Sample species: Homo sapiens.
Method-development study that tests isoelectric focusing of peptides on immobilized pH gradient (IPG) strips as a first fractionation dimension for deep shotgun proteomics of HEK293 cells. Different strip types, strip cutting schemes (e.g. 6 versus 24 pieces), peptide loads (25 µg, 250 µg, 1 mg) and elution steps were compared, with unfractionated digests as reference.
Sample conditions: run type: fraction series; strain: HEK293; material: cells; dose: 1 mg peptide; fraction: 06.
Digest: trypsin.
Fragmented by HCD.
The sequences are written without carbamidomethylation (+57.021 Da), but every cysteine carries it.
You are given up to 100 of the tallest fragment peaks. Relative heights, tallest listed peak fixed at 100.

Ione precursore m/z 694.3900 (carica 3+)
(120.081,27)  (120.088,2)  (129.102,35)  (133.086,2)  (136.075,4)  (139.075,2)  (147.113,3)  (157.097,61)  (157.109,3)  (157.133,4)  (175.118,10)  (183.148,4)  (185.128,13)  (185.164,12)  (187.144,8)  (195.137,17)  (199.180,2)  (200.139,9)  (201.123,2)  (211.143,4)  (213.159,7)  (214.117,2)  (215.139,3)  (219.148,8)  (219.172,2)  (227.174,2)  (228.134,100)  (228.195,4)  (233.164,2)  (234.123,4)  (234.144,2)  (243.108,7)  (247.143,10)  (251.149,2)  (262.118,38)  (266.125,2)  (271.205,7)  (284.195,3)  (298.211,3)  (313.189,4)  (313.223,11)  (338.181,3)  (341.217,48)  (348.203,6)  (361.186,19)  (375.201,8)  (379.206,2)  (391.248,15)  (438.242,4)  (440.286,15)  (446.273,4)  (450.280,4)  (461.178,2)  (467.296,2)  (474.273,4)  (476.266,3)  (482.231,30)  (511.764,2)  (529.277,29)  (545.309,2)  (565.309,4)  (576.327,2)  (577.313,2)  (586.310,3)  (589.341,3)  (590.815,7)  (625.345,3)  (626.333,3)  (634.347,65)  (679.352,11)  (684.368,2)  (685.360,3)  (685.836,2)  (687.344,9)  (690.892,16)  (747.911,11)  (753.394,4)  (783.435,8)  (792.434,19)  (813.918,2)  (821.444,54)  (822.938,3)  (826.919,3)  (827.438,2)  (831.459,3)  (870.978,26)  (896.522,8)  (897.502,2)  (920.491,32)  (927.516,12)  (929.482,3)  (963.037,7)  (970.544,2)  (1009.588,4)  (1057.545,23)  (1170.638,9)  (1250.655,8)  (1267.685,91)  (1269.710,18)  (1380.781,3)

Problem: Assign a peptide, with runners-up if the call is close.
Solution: [Carbamyl]-LALVFNIPLHQINQVYR, confident

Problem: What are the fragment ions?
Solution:
b2+ 228.13
y10+ 1267.69
y10++ 634.35
b1+ 157.10
y13++ 821.44
b3+ 341.22
int FN 262.12
a1+ 129.10
y7+ 920.49
y8++ 529.28
F immonium 120.08
y14++ 870.98
y8+ 1057.55
int VFN 361.19
y6+ 792.43
y11++ 690.89
b4+ 440.29
int AL 185.13
y15++ 927.52
int LV-CO 185.16
y5+ 679.35
a3+ 313.22
y12++ 747.91
int VF 247.14
y1+ 175.12
y9+ 1170.64
a2+ 200.14
y10-NH3+ 1250.66
int VF-CO 219.15
int FNI 375.20
int NQ 243.11
y16++ 963.04
int LV 213.16
int PLH 348.20
Y immonium 136.08
int AL-CO 157.13
int LVFN 474.27
int IP 211.14
int FN-CO 234.12
int IP-CO 183.15
y4+ 565.31
y11+ 1380.78
y2+ 338.18
int ALV 284.20
y1-H2O+ 157.11
int PLHQI 589.34
y9-NH3++ 577.31
b6-NH3+ 684.37
int HQ 266.13
int LHQ 379.21
int LH 251.15